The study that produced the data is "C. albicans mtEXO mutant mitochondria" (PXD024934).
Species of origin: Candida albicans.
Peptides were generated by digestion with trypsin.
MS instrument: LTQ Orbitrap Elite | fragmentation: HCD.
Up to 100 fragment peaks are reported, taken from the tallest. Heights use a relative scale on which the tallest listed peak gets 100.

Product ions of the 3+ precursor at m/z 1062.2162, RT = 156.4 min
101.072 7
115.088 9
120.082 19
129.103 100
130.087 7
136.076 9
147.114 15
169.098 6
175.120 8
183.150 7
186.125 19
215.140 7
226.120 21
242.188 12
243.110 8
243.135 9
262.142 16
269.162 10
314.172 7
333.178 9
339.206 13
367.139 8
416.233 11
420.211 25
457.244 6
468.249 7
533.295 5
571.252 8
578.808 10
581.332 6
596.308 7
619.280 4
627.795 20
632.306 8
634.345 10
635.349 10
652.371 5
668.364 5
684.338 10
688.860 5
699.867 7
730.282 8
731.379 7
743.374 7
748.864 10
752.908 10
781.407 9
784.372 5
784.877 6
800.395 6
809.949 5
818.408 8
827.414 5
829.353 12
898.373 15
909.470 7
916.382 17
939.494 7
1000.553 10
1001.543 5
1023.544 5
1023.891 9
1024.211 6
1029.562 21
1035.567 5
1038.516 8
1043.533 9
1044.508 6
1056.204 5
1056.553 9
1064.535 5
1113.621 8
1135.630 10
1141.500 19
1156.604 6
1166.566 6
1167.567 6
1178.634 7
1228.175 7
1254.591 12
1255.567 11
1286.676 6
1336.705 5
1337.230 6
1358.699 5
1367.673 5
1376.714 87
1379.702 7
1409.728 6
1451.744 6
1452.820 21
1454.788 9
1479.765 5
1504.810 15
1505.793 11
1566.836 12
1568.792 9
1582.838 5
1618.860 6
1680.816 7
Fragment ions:
- 147.114: y1+
- 262.142: y2+
- 333.178: y3+
- 420.211: y4+
- 533.295: y5+
- 634.345: y6+
- 781.407: y7+
- 909.470: y8+
- 1038.516: y9+
- 1166.566: y10+
- 1376.714: y12+
- 688.860: y12++
- 1504.810: y13+
- 752.908: y13++
- 1178.634: y21++
- 1228.175: y22++
- 186.125: b2+
- 367.139: b3+
- 730.282: b6+
- 829.353: b7+
- 916.382: b8+
- 1141.500: b10+
- 571.252: b10++
- 1254.591: b11+
- 627.795: b11++
- 1367.673: b12+
- 684.338: b12++
- 748.864: b13++
- 784.372: b14++
- 1680.816: b15+
- 129.103: y1-H2O+
- 130.087: y1-NH3+
- 1358.699: y12-H2O+
- 1479.765: y27-H3PO4++
- 169.098: b2-NH3+
- 269.162: b3-H3PO4+
- 416.233: b4-H3PO4+
- 632.306: b6-H3PO4+
- 731.379: b7-H3PO4+
- 818.408: b8-H3PO4+
- 898.373: b8-H2O+
- 1043.533: b10-H3PO4+
- 1156.604: b11-H3PO4+
- 578.808: b11-H3PO4++
- 619.280: b11-NH3++
- 635.349: b12-H3PO4++
- 699.867: b13-H3PO4++
- 1582.838: b15-H3PO4+
- 1029.562: precursor-H3PO4+++
- 1056.204: precursor-H2O+++
- 1056.553: precursor-NH3+++
- 215.140: int. TI
- 226.120: int. PQ
- 242.188: int. LK
- 243.135: int. LE
- 314.172: int. LEA
- 339.206: int. PQL
- 468.249: int. PIQE
- 581.332: int. PQLLE
- 596.308: int. PIQEQ
- 652.371: int. PQLLEA
- 743.374: int. PIQEQF
- 101.072: imm(Q)
- 120.082: imm(F)
- 784.877: b14++ iso1
- 1167.567: y10+ iso1
Best hit: KGT(+79.97)FTDVSPQLLEALKPIQEQFTISADK (more likely than not, 80%); or KGTFT(+79.97)DVSPQLLEALKPIQEQFTISADK (less likely, 20%)
Source protein: Hexokinase-2 (HXK2, P83776)
Residues: 13-40
Precursor neutral mass: 3183.627 Da